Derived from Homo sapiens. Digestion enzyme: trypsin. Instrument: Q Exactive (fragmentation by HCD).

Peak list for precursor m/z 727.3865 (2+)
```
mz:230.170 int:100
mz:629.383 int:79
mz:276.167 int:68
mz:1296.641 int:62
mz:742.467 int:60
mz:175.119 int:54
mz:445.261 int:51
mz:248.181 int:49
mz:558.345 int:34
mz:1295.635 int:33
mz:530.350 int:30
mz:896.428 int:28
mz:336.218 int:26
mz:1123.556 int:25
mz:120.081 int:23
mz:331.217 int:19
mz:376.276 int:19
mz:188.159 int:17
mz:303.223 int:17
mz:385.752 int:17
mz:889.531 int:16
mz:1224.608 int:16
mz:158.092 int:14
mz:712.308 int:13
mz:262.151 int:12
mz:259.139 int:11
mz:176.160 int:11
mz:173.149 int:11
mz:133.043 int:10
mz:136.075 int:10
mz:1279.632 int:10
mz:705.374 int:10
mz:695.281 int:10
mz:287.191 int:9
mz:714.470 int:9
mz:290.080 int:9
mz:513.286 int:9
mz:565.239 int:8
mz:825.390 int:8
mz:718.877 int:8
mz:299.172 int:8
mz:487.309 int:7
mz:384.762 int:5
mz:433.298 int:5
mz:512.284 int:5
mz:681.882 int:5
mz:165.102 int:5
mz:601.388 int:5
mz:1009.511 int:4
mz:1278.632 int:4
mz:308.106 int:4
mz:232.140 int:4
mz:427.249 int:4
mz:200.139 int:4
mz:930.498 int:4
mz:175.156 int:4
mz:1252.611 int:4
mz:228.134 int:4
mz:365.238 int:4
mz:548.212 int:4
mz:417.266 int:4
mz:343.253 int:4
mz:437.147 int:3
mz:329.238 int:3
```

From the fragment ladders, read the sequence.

A precursor at m/z 727.3865 with charge 2+ means a neutral mass of 1452.758 Da.

y series (read from the C-terminus; start 19.018, water plus a proton):
y1 175.119: +156.101 = R
y2 276.167: +101.048 = T
y4 565.239: +289.072 = perhaps C(+57.02) + E (order unknown)
y5 712.308: +147.069 = F
y6 825.390: +113.082 = L/I
y7 896.428: +71.038 = A
y8 1009.511: +113.083 = L/I
y9 1123.556: +114.045 = N
Last y ion to MH+: 330.21 = T with the terminal +229.16

b-ion series, N-terminus onward, starting at 1.007 (a proton):
b1 331.217: +330.210 = T with the terminal +229.16
b2 445.261: +114.044 = N
b3 558.345: +113.084 = L/I
b4 629.383: +71.038 = A
b5 742.467: +113.084 = L/I
b6 889.531: +147.064 = F

From these steps alone: [TMT6plex]-TNLALF[289.072]TR. I and L are not distinguished.

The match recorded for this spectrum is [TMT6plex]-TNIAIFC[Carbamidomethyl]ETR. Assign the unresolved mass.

289.072 Da is C[Carbamidomethyl]E, whose residues add up to 289.073.
Its calculated mass is 1452.760 Da, and the precursor gives 1452.758.

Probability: 0.99
Identified fragments: 120.08 -> imm F; 133.04 -> imm C(cam); 158.09 -> y1-NH3; 175.12 -> y1; 200.14 -> int(NI-CO); 228.13 -> int(NI); 230.17 -> tag ion; 259.14 -> y2-NH3; 276.17 -> y2; 290.08 -> int(C[Carbamidomethyl]E); 299.17 -> int(NIA); 303.22 -> a1; 308.11 -> int(FC[Carbamidomethyl]); 331.22 -> b1; 417.27 -> a2; 427.25 -> b2-H2O; 437.15 -> int(FC[Carbamidomethyl]E); 445.26 -> b2; 530.35 -> a3; 548.21 -> y4-NH3; 558.35 -> b3; 565.24 -> y4; 601.39 -> a4; 629.38 -> b4; 695.28 -> y5-NH3; 712.31 -> y5; 714.47 -> a5; 718.88 -> precursor-NH3++; 742.47 -> b5; 825.39 -> y6; 889.53 -> b6; 896.43 -> y7; 1009.51 -> y8; 1123.56 -> y9